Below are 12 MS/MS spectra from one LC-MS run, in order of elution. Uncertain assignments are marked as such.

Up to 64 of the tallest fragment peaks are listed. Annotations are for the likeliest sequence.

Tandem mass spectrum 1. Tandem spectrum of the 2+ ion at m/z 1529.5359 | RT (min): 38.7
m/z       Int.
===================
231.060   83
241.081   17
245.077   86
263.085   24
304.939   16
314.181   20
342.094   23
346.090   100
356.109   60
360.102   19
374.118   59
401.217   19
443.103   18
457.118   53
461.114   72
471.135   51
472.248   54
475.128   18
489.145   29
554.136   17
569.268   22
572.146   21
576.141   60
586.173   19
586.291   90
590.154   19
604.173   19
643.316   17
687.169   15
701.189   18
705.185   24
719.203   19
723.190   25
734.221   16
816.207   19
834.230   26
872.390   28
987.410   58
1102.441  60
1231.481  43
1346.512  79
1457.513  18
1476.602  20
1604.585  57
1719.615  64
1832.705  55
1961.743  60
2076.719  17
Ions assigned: 346.09 -> int(DDD); 586.29 -> b7; 245.08 -> y2-H2O; 231.06 -> int(DD); 1346.51 -> b15; 461.11 -> int(DDDD); 1719.62 -> b18; 356.11 -> int(EDE-H2O); 1102.44 -> b13; 1961.74 -> b20; 374.12 -> int(EDE); 987.41 -> b12; 1604.59 -> b17; 1832.71 -> b19; 472.25 -> b6; 1231.48 -> b14; 489.15 -> int(DEDE); 872.39 -> b11; 834.23 -> y7-H2O; 723.19 -> y6; 263.09 -> y2; 705.19 -> y6-H2O; 569.27 -> b7-NH3; 314.18 -> b4; 401.22 -> b5; 590.15 -> y5-H2O; 360.10 -> y3-H2O; 1457.51 -> b16-H2O; 475.13 -> y4-H2O; 643.32 -> b8
Rank 1: KGGASANGGGDDDEDEEDLEDEEDDDDDE isolated at M+1 (almost certain)
PTMs: none | Formula: C114H165N31O68 | Calculated monoisotopic mass: 3056.0406 Da | Intensity explained: 76% | Bond coverage: 16 of 28 | Measured neutral mass: 3057.057 Da (M+1 peak) | Residues whose order the peaks leave open: K1-A4, G9-D11, D21-E23, D28-E29

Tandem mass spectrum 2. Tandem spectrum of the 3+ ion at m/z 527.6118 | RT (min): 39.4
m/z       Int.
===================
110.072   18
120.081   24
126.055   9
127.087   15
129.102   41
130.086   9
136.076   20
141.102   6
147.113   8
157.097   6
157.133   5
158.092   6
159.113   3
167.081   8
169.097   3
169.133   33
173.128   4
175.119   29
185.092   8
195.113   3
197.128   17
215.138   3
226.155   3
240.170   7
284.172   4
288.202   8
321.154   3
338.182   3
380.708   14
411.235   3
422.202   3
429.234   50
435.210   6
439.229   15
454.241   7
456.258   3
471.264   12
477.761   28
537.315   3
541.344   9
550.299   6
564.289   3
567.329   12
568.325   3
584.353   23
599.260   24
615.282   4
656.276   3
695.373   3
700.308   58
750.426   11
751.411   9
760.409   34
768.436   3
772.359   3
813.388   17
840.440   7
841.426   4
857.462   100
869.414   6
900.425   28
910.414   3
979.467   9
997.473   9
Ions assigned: 700.31 -> y5; 175.12 -> y1; 900.43 -> y7; 599.26 -> y4; 584.35 -> b5; 136.08 -> imm(Y); 813.39 -> y6; 439.23 -> y3; 567.33 -> b5-NH3; 471.26 -> b4; 750.43 -> b7-H2O; 751.41 -> b7-NH3; 997.47 -> y8; 979.47 -> y8-H2O; 454.24 -> b4-NH3; 158.09 -> y1-NH3; 422.20 -> y3-NH3; 768.44 -> b7; 321.15 -> y2-NH3; 338.18 -> y2; 456.26 -> int(K[+43.0058]GNL)
Rank 1: KK[+43.0058]GNLPSITC[+57.0215]TYR (more likely than not)
Measured neutral mass: 1579.814 Da

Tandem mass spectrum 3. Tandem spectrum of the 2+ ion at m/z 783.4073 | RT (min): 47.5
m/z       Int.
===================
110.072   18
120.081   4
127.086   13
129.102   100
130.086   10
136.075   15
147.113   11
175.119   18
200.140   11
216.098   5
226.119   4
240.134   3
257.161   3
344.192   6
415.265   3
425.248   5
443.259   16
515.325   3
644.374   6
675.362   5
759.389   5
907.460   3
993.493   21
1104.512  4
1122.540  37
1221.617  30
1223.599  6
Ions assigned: 1122.54 -> y9; 1221.62 -> y10; 993.49 -> y8; 175.12 -> y1; 443.26 -> b5; 200.14 -> int(AK); 344.19 -> b4; 644.37 -> y5; 216.10 -> b3; 675.36 -> y11²⁺; 759.39 -> y6; 425.25 -> b5-H2O; 120.08 -> imm(F); 1104.51 -> y9-H2O; 515.33 -> y4; 415.27 -> a5; 257.16 -> int(GAK)
Rank 1: SGAKVESFDENLIR isolated at M+1 (almost certain)
PTMs: none | Formula: C67H109N19O24 | Calculated monoisotopic mass: 1563.7893 Da | Intensity explained: 50% | Bond coverage: 8 of 13 | Measured neutral mass: 1564.800 Da (M+1 peak) | Residues whose order the peaks leave open: S1-A3, S7-F8, N11-I13

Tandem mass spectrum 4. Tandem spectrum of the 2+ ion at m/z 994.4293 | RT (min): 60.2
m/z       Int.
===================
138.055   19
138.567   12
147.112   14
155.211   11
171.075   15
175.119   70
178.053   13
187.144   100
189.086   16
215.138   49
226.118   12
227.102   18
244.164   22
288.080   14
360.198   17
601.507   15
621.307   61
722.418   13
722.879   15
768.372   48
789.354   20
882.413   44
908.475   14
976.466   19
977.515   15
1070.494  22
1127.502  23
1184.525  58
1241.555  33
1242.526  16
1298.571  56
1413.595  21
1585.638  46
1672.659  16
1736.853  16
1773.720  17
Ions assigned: 187.14 -> a2; 175.12 -> y1; 621.31 -> y6; 1184.53 -> y11; 1298.57 -> y13; 215.14 -> b2; 768.37 -> y7; 1585.64 -> y16; 882.41 -> y8; 1241.56 -> y12; 1127.50 -> y10; 1413.60 -> y14; 1773.72 -> y18; 360.20 -> y3; 189.09 -> int(TS); 1672.66 -> y17; 171.08 -> int(TS-H2O); 288.08 -> int(GDD)
Rank 1: TITSGDDGGGGM[+57.0215]NFGGFNAR (about even) or TITSGDD[+57.0215]GGGGMNFGGFNAR (less likely)
Measured neutral mass: 1986.844 Da

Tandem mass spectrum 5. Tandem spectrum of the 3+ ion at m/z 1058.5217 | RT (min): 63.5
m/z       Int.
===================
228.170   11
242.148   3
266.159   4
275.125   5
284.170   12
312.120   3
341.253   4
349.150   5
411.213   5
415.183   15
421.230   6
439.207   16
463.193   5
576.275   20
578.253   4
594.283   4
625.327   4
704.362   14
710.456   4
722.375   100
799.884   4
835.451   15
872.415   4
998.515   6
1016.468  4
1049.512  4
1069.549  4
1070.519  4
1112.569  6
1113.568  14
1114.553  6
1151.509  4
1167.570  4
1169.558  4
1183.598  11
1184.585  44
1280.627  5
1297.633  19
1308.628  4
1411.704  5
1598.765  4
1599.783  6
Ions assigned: 722.38 -> y6; 1184.59 -> b10; 1297.63 -> y11; 439.21 -> int(PGFH); 415.18 -> int(DPTT); 835.45 -> y7; 1113.57 -> y9+i; 284.17 -> y2; 1183.60 -> y10; 228.17 -> b2; 1112.57 -> y9; 421.23 -> y3; 998.52 -> y8; 1280.63 -> y11-NH3; 275.13 -> int(HH); 463.19 -> int(NANY); 349.15 -> int(ANY); 1069.55 -> b9; 710.46 -> b6; 1167.57 -> b10-NH3; 1598.77 -> b14; 625.33 -> y5; 341.25 -> b3; 799.88 -> b14²⁺; 266.16 -> y2-H2O; 872.42 -> b15-H2O²⁺; 242.15 -> int(IQ)
Rank 1: VKIQQLDDEDPTTDYINANYIPGFHHK isolated at M+2 (about even) or VKLQQLDDEDPTTDYINANYIPGFHHK isolated at M+2 (about even)
Measured neutral mass: 3172.543 Da (M+2 peak)

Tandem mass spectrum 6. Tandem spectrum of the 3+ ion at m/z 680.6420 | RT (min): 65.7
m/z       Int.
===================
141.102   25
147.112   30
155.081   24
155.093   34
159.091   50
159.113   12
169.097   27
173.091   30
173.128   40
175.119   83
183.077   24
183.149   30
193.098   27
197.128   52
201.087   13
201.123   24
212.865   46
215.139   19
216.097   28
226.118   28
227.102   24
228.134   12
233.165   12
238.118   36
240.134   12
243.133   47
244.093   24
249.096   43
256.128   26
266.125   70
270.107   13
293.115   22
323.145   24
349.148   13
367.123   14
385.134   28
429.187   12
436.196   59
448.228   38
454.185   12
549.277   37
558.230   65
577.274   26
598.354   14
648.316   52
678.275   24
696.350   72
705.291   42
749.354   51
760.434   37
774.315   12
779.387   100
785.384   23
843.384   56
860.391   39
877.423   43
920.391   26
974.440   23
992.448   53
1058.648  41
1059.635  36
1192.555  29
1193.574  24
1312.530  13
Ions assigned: 175.12 -> y1; 992.45 -> y8; 648.32 -> y5; 749.35 -> y6; 159.09 -> imm(W); 877.42 -> y7; 860.39 -> y7-NH3; 448.23 -> y3; 238.12 -> int(PAS-H2O); 173.09 -> a2; 1192.56 -> y10; 385.13 -> b4-H2O; 577.27 -> y4; 256.13 -> int(PAS); 183.08 -> b2-H2O; 678.28 -> b6; 974.44 -> y8-H2O; 201.09 -> b2; 270.11 -> b3-H2O
Rank 1: EASDFQPASIDQTAESWR isolated at M+2 (highly likely)
PTMs: none | Formula: C87H128N24O33 | Calculated monoisotopic mass: 2036.9076 Da | Intensity explained: 32% | Bond coverage: 10 of 17 | Measured neutral mass: 2038.904 Da (M+2 peak) | Residues whose order the peaks leave open: E1-A2, S3-Q6, P7-A8, S9-I10, S16-W17

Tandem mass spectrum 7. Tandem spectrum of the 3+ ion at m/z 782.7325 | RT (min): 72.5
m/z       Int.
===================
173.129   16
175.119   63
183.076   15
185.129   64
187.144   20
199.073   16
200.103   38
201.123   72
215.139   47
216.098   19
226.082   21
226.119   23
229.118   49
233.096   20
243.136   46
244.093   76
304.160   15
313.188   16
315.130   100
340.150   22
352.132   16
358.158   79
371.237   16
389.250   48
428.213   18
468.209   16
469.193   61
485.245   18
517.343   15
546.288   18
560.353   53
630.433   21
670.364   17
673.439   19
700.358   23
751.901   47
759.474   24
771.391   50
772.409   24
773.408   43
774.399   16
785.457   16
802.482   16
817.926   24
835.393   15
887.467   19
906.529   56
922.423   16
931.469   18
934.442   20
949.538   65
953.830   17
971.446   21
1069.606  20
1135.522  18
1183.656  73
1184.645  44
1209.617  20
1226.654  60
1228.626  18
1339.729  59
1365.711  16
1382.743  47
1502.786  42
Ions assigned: nothing assigned
Rank 1: unidentified
Measured neutral mass: 2345.176 Da

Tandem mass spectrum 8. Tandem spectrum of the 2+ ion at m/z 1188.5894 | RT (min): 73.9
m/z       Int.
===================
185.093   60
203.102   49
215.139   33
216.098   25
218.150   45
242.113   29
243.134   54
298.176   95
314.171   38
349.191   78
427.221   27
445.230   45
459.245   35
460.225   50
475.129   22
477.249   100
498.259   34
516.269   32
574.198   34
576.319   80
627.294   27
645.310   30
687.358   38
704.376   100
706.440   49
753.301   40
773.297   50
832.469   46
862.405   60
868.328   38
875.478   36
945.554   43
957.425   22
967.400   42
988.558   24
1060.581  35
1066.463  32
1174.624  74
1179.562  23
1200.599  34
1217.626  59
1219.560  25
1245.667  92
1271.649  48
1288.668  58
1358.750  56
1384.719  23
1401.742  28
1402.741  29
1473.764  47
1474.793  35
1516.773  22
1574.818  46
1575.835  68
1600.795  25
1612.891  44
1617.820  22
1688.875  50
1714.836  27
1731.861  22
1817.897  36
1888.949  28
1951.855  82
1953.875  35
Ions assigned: 704.38 -> y6; 477.25 -> y4; 298.18 -> b3-H2O; 576.32 -> y5; 349.19 -> y3; 185.09 -> b2-H2O; 1217.63 -> y10; 1288.67 -> y11; 243.13 -> int(LE); 460.23 -> y4-NH3; 203.10 -> b2; 1271.65 -> y11-NH3; 445.23 -> b4; 218.15 -> y2; 314.17 -> int(LEA); 687.36 -> y6-NH3; 875.48 -> y7; 1200.60 -> y10-NH3; 498.26 -> b5-H2O; 215.14 -> int(TL); 516.27 -> b5; 645.31 -> b6; 1402.74 -> y12+i; 1401.74 -> y12; 1714.84 -> y15-NH3; 427.22 -> b4-H2O; 627.29 -> b6-H2O; 1600.80 -> y14-NH3; 216.10 -> int(NT); 988.56 -> y8; 1384.72 -> y12-NH3; 1617.82 -> y14; 1516.77 -> y13; 1731.86 -> y15; 957.43 -> b9-H2O
Rank 1: TTLEAENTDLANDLK[+43.0058]QVQMAK (more likely than not)
Measured neutral mass: 2375.164 Da

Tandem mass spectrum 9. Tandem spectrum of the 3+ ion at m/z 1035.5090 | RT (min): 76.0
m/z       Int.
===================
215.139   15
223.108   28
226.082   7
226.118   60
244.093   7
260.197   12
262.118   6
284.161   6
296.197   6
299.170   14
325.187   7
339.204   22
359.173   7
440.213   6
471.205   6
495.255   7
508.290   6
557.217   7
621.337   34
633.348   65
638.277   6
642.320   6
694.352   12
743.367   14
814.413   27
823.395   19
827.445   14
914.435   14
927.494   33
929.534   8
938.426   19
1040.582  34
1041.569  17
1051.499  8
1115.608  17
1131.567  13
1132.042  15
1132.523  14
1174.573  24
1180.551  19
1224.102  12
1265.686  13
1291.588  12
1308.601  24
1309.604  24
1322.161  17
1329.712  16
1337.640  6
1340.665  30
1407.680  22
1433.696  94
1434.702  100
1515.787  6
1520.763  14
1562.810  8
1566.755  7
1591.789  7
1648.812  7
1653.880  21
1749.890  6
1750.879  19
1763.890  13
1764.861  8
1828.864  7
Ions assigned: 621.34 -> y5; 1340.67 -> y12; 914.44 -> y17²⁺; 299.17 -> b3
Rank 1: GQLFAFNPITGEPVSGM[+15.9949]PGEGEHLPYSVR isolated at M+2 (about even)
Measured neutral mass: 3103.505 Da (M+2 peak)

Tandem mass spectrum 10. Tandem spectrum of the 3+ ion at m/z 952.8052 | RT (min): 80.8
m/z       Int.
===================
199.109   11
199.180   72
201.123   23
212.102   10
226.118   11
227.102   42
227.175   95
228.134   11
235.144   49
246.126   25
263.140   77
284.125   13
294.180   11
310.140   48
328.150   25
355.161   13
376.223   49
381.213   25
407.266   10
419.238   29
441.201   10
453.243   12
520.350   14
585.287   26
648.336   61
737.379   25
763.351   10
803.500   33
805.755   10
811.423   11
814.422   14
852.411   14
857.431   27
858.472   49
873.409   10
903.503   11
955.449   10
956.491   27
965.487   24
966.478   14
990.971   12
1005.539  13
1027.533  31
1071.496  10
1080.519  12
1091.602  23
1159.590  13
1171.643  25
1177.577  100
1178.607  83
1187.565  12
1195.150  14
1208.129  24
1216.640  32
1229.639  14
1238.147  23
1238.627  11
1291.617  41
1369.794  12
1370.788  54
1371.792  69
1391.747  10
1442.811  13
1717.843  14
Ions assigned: 1177.58 -> y10; 263.14 -> b2; 235.14 -> a2; 376.22 -> b3; 310.14 -> int(PET-H2O); 1291.62 -> y11; 328.15 -> int(PET); 381.21 -> y3; 737.38 -> y6; 965.49 -> y8; 1717.84 -> y15; 852.41 -> y7; 1080.52 -> y9; 294.18 -> y2; 441.20 -> int(PDLD)
Rank 1: VYIVYGDASGIPETVNPDLDNLESFK isolated at M+1 (highly likely)
PTMs: none | Formula: C129H195N29O44 | Calculated monoisotopic mass: 2854.3913 Da | Intensity explained: 30% | Bond coverage: 11 of 25 | Measured neutral mass: 2855.394 Da (M+1 peak) | Residues whose order the peaks leave open: V1-Y2, V4-I11, P12-V15, N21-E23, F25-K26

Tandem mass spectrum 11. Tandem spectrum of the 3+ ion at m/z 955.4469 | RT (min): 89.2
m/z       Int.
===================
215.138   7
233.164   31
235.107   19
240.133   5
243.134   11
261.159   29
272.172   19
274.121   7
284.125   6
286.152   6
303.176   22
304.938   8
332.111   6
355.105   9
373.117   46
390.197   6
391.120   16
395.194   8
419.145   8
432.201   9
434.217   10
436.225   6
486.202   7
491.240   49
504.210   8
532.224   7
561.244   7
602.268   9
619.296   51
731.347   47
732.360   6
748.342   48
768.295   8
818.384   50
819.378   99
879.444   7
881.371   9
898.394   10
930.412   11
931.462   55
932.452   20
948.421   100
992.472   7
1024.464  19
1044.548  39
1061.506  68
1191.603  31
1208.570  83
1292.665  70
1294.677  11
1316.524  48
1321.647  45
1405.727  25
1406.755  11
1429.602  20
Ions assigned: 948.42 -> y8; 819.38 -> y7; 1208.57 -> y10; 1061.51 -> y9; 931.46 -> y16-NH3²⁺; 619.30 -> y5; 491.24 -> y4; 748.34 -> y6; 1316.52 -> b12; 1321.65 -> y11; 233.16 -> int(LF-CO); 261.16 -> int(LF); 303.18 -> y2; 1429.60 -> b13; 235.11 -> b2; 243.13 -> int(LE); 930.41 -> y8-H2O; 898.39 -> b8; 434.22 -> y3; 881.37 -> b8-NH3; 602.27 -> y5-NH3; 215.14 -> int(LE-CO); 286.15 -> y2-NH3; 332.11 -> int(TDD)
Rank 1: YASNADYLSTDDLLLFLEAEQGMQR isolated at M+1 (more likely than not) or YASN[+0.9840]ADYLSTDDLLLFLEAEQGMQR (less likely)
Measured neutral mass: 2863.319 Da (M+1 peak)

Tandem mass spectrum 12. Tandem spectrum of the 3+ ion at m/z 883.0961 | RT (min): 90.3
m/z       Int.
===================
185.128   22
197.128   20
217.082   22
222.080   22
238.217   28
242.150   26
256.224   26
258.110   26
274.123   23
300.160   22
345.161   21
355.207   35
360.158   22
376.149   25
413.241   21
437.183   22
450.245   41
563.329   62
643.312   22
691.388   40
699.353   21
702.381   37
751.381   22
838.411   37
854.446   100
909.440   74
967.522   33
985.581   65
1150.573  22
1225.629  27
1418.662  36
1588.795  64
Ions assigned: 854.45 -> y6; 563.33 -> y4; 450.25 -> y3; 691.39 -> y5; 1225.63 -> y9; 360.16 -> b3; 413.24 -> int(DLAL)
Rank 1: MDLALLTLQC[+57.0215]DM[+15.9949]EELYQIFQR isolated at M+1 (highly likely) or M[+15.9949]DLALLTLQC[+57.0215]DMEELYQIFQR isolated at M+1 (less likely)
PTMs: carbamidomethylation on C10 and oxidation on M12 | Formula: C115H184N28O37S3 | Calculated monoisotopic mass: 2645.2539 Da | Intensity explained: 29% | Bond coverage: 6 of 20 | Measured neutral mass: 2646.266 Da (M+1 peak) | Residues whose order the peaks leave open: M1-L3, A4-M12, E13-L15, F19-R21

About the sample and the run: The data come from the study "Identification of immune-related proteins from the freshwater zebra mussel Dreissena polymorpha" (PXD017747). The sample under study is from Dreissena polymorpha. The study looks for immune proteins of the zebra mussel Dreissena polymorpha by exposing pooled hemolymph ex vivo for 4 h to the protozoan Cryptosporidium parvum or to RNA poly I:C (a virus mimic), against unexposed controls. Hemocytes and plasma were analysed separately by label-free shotgun proteomics, with five replicates per condition and compartment. Proteins were subjected to digestion with trypsin. What were the spectra measured on? Q Exactive HF.